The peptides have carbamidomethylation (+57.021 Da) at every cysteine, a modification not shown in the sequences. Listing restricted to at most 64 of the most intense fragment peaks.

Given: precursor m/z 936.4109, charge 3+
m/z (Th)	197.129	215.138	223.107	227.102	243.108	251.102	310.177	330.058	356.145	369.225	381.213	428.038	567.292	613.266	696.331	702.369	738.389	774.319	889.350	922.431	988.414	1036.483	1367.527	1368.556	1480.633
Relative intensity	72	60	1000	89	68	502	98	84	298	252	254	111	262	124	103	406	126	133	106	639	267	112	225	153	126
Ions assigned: 223.11 a2 | 227.10 int PE | 243.11 int QN | 251.10 b2 | 310.18 y2 | 356.15 int PEE | 381.21 y3 | 567.29 y4 | 696.33 y5 | 922.43 y7 | 1036.48 y8 | 1480.63 b12
Assignment: SYVDCQDRVDELYQNPEEWAYK (confidence 90%)
Modified residues: only the fixed ones
Monoisotopic mass: 2806.2181 Da
Mass error: -2.6 ppm
Backbone bonds with an ion: 8 of 21
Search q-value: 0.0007
Neutral mass: 2806.211 Da
Residues whose order the peaks leave open: S1-Y2, V3-L12, Y13-Q14, P16-E17, Y21-K22

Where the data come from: Taxonomy: Klebsiella pneumoniae. Experimental condition: extract: phosphopeptide enrichment. Proteolysis was carried out with trypsin. Acquisition was done on TripleTOF 5600.